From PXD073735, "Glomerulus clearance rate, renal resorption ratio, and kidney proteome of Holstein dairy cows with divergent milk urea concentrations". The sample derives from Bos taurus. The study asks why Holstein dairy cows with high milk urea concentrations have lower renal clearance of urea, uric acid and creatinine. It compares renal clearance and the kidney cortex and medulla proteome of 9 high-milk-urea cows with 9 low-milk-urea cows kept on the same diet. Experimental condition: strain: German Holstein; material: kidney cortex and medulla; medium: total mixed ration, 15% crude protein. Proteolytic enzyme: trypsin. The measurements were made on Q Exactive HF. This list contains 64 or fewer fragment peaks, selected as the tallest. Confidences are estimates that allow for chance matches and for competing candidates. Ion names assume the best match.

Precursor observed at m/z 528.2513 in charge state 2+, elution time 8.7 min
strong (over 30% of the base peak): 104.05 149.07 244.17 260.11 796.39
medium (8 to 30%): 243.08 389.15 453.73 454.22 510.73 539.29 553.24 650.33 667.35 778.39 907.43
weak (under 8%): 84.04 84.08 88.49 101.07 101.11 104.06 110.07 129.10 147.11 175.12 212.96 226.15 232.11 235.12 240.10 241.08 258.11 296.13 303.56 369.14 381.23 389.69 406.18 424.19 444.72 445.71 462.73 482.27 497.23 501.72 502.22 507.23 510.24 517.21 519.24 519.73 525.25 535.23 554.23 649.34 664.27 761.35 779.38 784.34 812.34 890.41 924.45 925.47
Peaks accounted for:
| m/z | ion |
|---|---|
| 147.11 | y1 +K |
| 244.17 | y2 +P |
| 381.23 | y3 +H |
| 482.27 | y4 +T |
| 539.29 | y5 +G |
| 667.35 | y6 +Q |
| 796.39 | y7 +E |
| 924.45 | y8 +Q |
| 462.73 | y8²⁺ |
| 260.11 | b2 +MQ |
| 389.15 | b3 +E |
| 812.34 | b7 |
| 129.10 | y1-H2O |
| 226.15 | y2-H2O |
| 649.34 | y6-H2O |
| 650.33 | y6-NH3 |
| 778.39 | y7-H2O |
| 389.69 | y7-H2O²⁺ |
| 907.43 | y8-NH3 |
| 453.73 | y8-H2O²⁺ |
| 454.22 | y8-NH3²⁺ |
| 243.08 | b2-NH3 |
| 232.11 | a2 |
| 784.34 | a7 |
| 519.24 | p-H2O²⁺ |
| 235.12 | internal HP |
| 240.10 | internal QE-H2O |
| 258.11 | internal QE |
| 296.13 | internal GTH |
| 424.19 | internal QGTH |
| 84.04 | imm(E-H2O) |
| 84.08 | imm(K-NH3) |
| 101.07 | imm(Q) |
| 101.11 | imm(K) |
| 104.05 | imm(M) |
| 110.07 | imm(H) |
Leading candidate: MQEQGTHPK
Chance of being right: 0.99
Mass error: +1.4 ppm; Bond coverage: 8 of 8; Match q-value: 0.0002; Protein's organism: Bos taurus; Precursor neutral mass: 1054.488 Da; Cleavage: one end was not made by the enzyme